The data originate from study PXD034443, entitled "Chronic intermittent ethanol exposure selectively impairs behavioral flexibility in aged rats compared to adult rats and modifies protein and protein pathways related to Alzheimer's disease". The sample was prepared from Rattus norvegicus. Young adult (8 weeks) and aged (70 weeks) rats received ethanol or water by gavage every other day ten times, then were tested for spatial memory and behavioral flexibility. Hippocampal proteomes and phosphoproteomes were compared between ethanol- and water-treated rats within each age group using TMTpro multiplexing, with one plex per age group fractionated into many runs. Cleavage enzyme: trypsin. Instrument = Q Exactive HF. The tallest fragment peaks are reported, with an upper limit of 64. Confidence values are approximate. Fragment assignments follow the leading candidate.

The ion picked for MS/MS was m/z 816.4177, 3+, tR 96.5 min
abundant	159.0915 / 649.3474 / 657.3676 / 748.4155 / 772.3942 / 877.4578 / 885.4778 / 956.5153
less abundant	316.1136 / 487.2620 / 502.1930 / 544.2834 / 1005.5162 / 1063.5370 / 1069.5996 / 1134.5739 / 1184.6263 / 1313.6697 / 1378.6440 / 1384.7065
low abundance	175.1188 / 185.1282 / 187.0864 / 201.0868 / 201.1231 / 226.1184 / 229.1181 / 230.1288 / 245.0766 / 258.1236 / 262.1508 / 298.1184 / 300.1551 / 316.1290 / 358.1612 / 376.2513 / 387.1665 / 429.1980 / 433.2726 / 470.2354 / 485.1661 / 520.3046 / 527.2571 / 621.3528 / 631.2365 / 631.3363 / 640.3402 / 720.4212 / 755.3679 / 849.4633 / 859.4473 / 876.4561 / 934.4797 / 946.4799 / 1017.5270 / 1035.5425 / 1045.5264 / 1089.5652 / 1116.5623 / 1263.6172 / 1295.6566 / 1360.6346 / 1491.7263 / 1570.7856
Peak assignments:
y(1) 175.1188
y(2) 262.1508
y(4) 487.2620
y(5) 544.2834
y(6) 657.3676
y(7) 772.3942
y(8) 885.4778
y(9) 956.5153
y(10) 1069.5996
y(11) 1184.6263
y(12) 1313.6697
y(13) 1384.7065
y(14) 1570.7856
b(1) 376.2513
b(2) 433.2726
b(3) 520.3046
b(4) 649.3474
b(5) 748.4155
b(6) 877.4578
b(7) 1063.5370
b(8) 1134.5739
b(9) 1263.6172
b(10) 1378.6440
b(11) 1491.7263
y(4)-17 470.2354
y(5)-17 527.2571
y(6)-17 640.3402
y(7)-17 755.3679
y(12)-18 1295.6566
b(4)-18 631.3363
b(6)-18 859.4473
b(7)-18 1045.5264
b(8)-18 1116.5623
b(10)-18 1360.6346
a(4) 621.3528
a(5) 720.4212
a(6) 849.4633
a(7) 1035.5425
LA internal 185.1282
AE internal 201.0868
EV-28 internal 201.1231
PQ internal 226.1184
EV internal 229.1181
WA-28 internal 230.1288
ED internal 245.0766
WA internal 258.1236
EW-18 internal 298.1184
DLA internal 300.1551
AED internal 316.1136
EW internal 316.1290
EVE internal 358.1612
EWA internal 387.1665
AEDL internal 429.1980
WAED internal 502.1930
imm(W) 159.0915
Candidates, best first:
  [TMTpro]-AGSEVEWAEDLALDLGPQSR - firm
Elemental formula: C100[13C]7H168N26[15N]2O37
Theoretical neutral mass: 2446.2301 Da
Precursor error: +0.5 ppm
Intensity explained: 95%
Bond coverage: 18 of 19
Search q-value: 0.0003
Species: Rattus norvegicus
Stretches of unproven order: P17-Q18